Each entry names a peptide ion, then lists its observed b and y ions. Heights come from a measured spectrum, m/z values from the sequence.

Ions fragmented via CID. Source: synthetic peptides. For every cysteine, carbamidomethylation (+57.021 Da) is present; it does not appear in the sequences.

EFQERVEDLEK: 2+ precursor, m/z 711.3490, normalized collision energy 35
276.155 70 y2
277.118 12 b2
317.158 1 y5(2+)
389.239 538 y3
405.177 16 b3
444.743 16 y7(2+)
459.719 11 b7(2+)
504.266 203 y4
509.264 11 y8(2+)
517.233 28 b8(2+)
534.219 11 b4
573.293 79 y9(2+)
573.775 79 b9(2+)
633.309 48 y5
638.296 32 b10(2+)
646.828 230 y10(2+)
690.321 73 b5
732.377 51 y6
789.389 62 b6
888.479 101 y7
918.432 244 b7
1017.521 79 y8
1033.458 999 b8
1145.580 21 y9
1146.543 263 b9
1275.585 397 b10
1292.648 7 y10

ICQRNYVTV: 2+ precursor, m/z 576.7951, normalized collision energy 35
219.134 255 y2
274.122 41 b2
279.644 3 b4(2+)
318.202 49 y3
376.208 15 y6(2+)
402.181 24 b3
418.198 41 b6(2+)
440.238 66 y7(2+)
467.732 165 b7(2+)
481.266 12 y4
518.256 373 b8(2+)
520.253 68 y8(2+)
558.282 999 b4
595.309 8 y5
672.325 15 b5
751.410 13 y6
835.388 54 b6
879.468 71 y7
934.456 630 b7
1035.504 21 b8
1039.499 6 y8

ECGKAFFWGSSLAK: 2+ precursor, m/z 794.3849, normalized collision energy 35
290.081 49 b2
331.234 34 y3
347.102 31 b3
418.266 83 y4
448.237 2 y8(2+)
475.197 52 b4
505.298 85 y5
521.771 4 y9(2+)
546.234 101 b5
557.290 17 y10(2+)
562.320 506 y6
621.338 77 y11(2+)
629.271 23 b11(2+)
649.848 283 y12(2+)
693.302 173 b6
721.332 57 b13(2+)
729.864 591 y13(2+)
748.399 697 y7
840.371 128 b7
895.467 799 y8
1026.450 103 b8
1042.536 826 y9
1083.472 25 b9
1113.573 999 y10
1170.504 21 b10
1241.668 81 y11
1257.536 33 b11
1298.689 202 y12
1370.620 44 b12
1441.657 104 b13
1458.720 3 y13

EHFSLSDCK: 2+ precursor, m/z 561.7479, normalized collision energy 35
251.108 3 b4(2+)
255.105 4 y4(2+)
267.109 275 b2
307.143 792 y2
355.163 2 y6(2+)
414.177 233 b3
422.170 73 y3
497.227 158 y8(2+)
501.209 18 b4
509.202 391 y4
614.293 51 b5
622.286 161 y5
701.325 40 b6
709.319 513 y6
816.352 497 b7
856.387 999 y7
976.383 59 b8
993.446 4 y8